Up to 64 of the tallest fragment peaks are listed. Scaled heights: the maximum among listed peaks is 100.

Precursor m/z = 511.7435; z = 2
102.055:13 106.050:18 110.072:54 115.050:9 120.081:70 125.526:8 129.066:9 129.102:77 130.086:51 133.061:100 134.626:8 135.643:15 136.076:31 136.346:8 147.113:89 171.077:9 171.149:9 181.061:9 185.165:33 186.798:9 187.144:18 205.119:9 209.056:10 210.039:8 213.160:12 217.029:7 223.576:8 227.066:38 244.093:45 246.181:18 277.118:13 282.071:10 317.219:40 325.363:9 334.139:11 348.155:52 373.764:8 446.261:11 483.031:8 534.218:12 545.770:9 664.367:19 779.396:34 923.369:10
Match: DQDAFEAVK (confidence 0.99)
Theoretical neutral mass: 1021.4716 Da; Precursor mass error: +0.8 ppm; Intensity explained: 54%; Bonds covered: 6 of 8; Protein: Structural maintenance of chromosomes protein 2 (Smc2, Q8CG48); Protein positions: 447-455; Species: Mus musculus; Measured neutral mass: 1021.472 Da; Order not fixed by the main ion series: D1-Q2, A4-F5
Fragment assignments:
ion	m/z
y1	147.11
y2	246.18
y3	317.22
y4	446.26
y6	664.37
y7	779.40
b2	244.09
y1-H2O	129.10
y1-NH3	130.09
b2-NH3	227.07
int(DAF)	334.14
int(AFE)	348.16
imm(E)	102.06
imm(F)	120.08

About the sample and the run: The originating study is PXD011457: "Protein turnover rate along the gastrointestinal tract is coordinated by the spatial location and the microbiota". Source organism: Mus musculus. Experimental condition: fraction: SAX fraction pH 3. The protein sample was treated with trypsin for digestion. These are HCD spectra.